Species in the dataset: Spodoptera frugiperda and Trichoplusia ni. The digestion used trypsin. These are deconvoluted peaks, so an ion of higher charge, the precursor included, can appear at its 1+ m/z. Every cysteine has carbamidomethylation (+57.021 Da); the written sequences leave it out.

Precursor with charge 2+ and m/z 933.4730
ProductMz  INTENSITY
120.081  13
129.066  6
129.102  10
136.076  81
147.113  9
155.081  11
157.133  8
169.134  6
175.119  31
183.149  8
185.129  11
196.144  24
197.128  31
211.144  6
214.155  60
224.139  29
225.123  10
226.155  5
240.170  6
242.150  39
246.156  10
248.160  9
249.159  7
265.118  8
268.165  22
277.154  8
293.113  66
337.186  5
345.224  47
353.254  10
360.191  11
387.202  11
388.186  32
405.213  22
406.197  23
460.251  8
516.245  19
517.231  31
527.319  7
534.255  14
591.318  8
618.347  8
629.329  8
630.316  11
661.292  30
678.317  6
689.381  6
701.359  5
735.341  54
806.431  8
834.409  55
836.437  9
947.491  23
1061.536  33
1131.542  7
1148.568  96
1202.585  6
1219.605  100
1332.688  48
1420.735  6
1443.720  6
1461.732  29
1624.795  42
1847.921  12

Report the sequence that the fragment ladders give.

The neutral mass of the precursor (m/z 933.4730, 2+) is 1864.931 Da.

y series, read from the C-terminus, beginning at water plus a proton (19.018):
y1 175.119: +156.101 = R
y2 246.156: +71.037 = A
y3 345.224: +99.068 = V
y4 460.251: +115.027 = D
y ion 678.317: +218.066 = possibly A + M(+15.99), or M + S (order not shown)
y ion 735.341: +57.024 = G
y ion 834.409: +99.068 = V
y ion 947.491: +113.082 = L/I
y ion 1061.536: +114.045 = N
y ion 1148.568: +87.032 = S
y ion 1219.605: +71.037 = A
y ion 1332.688: +113.083 = L/I
y ion 1461.732: +129.044 = E
y ion 1624.795: +163.063 = Y
Mass difference, last y ion to MH+: 241.14 = possibly L/I + Q (order not shown)

Take a proton (1.007) as the start and read the b series from the N-terminus:
b2 242.150: +241.143 = possibly L/I + Q (order not shown)
b3 405.213: +163.063 = Y
b4 534.255: +129.042 = E

Sequence with mass gaps: (241.143 Da)YELASNLVG(218.066 Da)DVAR. Leu and Ile weigh the same, so both are written L.

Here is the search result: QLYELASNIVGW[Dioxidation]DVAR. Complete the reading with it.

241.143 = QL (calculated 241.143)
218.066 = W[Dioxidation] (calculated 218.069)
The peptide's calculated mass is 1864.932 Da.

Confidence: high, 90%
Explained peaks: {"175.12": "y1", "246.16": "y2", "345.22": "y3", "460.25": "y4", "678.32": "y5", "735.34": "y6", "834.41": "y7", "947.49": "y8", "1061.54": "y9", "1148.57": "y10", "1219.61": "y11", "1332.69": "y12", "1461.73": "y13", "1624.80": "y14", "242.15": "b2", "405.21": "b3", "534.26": "b4", "661.29": "y5-17", "1131.54": "y10-17", "1202.59": "y11-17", "1443.72": "y13-18", "224.14": "b2-18", "225.12": "b2-17", "387.20": "b3-18", "388.19": "b3-17", "516.25": "b4-18", "517.23": "b4-17", "629.33": "b5-18", "630.32": "b5-17", "214.16": "a2", "157.13": "LA-28 internal", "185.13": "LA internal", "249.16": "LY-28 internal", "265.12": "YE-28 internal", "277.15": "LY internal", "293.11": "YE internal", "406.20": "LYE internal", "136.08": "imm(Y)"}